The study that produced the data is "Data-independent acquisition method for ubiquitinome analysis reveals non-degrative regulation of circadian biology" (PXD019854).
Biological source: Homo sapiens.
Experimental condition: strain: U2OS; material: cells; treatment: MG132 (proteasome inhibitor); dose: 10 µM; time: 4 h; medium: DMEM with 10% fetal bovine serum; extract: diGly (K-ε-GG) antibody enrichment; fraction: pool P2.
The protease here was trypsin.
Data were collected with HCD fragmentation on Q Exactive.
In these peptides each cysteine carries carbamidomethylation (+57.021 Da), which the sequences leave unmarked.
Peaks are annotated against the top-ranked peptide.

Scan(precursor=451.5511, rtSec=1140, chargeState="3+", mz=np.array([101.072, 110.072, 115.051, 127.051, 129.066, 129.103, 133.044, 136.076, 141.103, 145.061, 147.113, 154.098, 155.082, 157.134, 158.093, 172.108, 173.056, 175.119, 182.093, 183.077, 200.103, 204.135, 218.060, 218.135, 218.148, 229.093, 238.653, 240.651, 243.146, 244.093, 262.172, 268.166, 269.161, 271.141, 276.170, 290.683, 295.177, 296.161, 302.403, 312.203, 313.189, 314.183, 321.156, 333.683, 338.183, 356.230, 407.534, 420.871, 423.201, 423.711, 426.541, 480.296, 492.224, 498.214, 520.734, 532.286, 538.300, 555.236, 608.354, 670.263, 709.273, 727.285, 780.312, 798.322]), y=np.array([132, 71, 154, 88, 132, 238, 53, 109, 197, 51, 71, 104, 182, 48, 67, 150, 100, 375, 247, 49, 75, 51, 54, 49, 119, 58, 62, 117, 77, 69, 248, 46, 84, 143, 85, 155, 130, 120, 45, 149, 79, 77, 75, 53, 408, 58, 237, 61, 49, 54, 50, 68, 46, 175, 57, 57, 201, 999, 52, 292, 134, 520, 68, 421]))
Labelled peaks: a1 101.072, int AG 129.066, imm(C(cam)) 133.044, imm(Y) 136.076, int GD-CO 145.061, y1-NH3 158.093, a2 172.108, int GD 173.056, y1 175.119, b2-H2O 182.093, b2-NH3 183.077, b2 200.103, int GC 218.060, int AGD 244.093, b4-H2O(2+) 269.161, b3-H2O 295.177, b3-NH3 296.161, b3 313.189, int K[GG]A 314.183, y2-NH3 321.156, b6-NH3(2+) 333.683, y2 338.183, int LK[GG] 356.230, y3 498.214, y8(2+) 520.734, b4-NH3 538.300, y4 555.236, b5-H2O 608.354, y5 670.263, y6-H2O 709.273, y6 727.285, y7-H2O 780.312, y7 798.322
Proposed peptide: QALK[GG]AGDGCYR (0.99)
Elemental formula: C55H89N19O19S
Calculated mass: 1351.6303 Da
Share of listed intensity explained: 64%
Bonds covered: 9 of 10
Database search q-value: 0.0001
Protein: Suppressor of tumorigenicity 7 protein (ST7, Q9NRC1)
Position in protein: 262-272
Organism: Homo sapiens
Measured neutral mass: 1351.631 Da
Order taken from the database: Q1-A2